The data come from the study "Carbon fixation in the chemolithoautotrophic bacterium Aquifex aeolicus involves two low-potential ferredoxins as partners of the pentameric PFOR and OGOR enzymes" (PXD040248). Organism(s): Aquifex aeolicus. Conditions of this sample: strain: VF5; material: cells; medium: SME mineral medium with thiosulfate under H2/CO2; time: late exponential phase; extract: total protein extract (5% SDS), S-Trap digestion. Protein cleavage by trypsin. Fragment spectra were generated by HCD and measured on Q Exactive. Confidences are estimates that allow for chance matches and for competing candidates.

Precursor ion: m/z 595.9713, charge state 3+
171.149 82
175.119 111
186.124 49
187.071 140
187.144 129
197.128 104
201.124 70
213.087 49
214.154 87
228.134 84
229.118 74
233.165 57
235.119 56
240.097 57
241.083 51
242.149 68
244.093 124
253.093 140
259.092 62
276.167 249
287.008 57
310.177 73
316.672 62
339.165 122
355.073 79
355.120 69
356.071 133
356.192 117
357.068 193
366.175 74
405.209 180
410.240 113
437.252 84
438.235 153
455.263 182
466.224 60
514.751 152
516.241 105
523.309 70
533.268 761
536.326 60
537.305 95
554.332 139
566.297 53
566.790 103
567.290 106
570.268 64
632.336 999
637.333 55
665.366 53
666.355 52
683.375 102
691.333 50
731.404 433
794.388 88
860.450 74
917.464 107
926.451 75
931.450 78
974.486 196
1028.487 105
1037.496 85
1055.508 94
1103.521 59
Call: QINVVEEGGEVVQETR
P(correct): 0.99
Other possibilities: none found
Modifications: none | Chemical formula: C74H124N22O29 | Precursor mass error: +0.9 ppm | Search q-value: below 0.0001 | Organism: Aquifex aeolicus | Precursor neutral mass: 1784.892 Da
What each peak is:
m/z 175.119: y1
m/z 187.071: int. EG
m/z 201.124: int. VE-28
m/z 214.154: a2
m/z 228.134: int. IN
m/z 229.118: int. VE
m/z 241.083: int. EE-18
m/z 242.149: b2
m/z 244.093: int. EGG
m/z 259.092: int. EE
m/z 276.167: y2
m/z 316.672: y5^2
m/z 339.165: b3-17
m/z 356.192: b3
m/z 405.209: y3
m/z 437.252: b4-18
m/z 438.235: b4-17
m/z 455.263: b4
m/z 516.241: y4-17
m/z 533.268: y4
m/z 536.326: b5-18
m/z 537.305: b5-17
m/z 554.332: b5
m/z 632.336: y5
m/z 665.366: b6-18
m/z 666.355: b6-17
m/z 683.375: b6
m/z 731.404: y6
m/z 860.450: y7
m/z 917.464: y8
m/z 926.451: b9
m/z 974.486: y9
m/z 1037.496: b10-18
m/z 1055.508: b10
m/z 1103.521: y10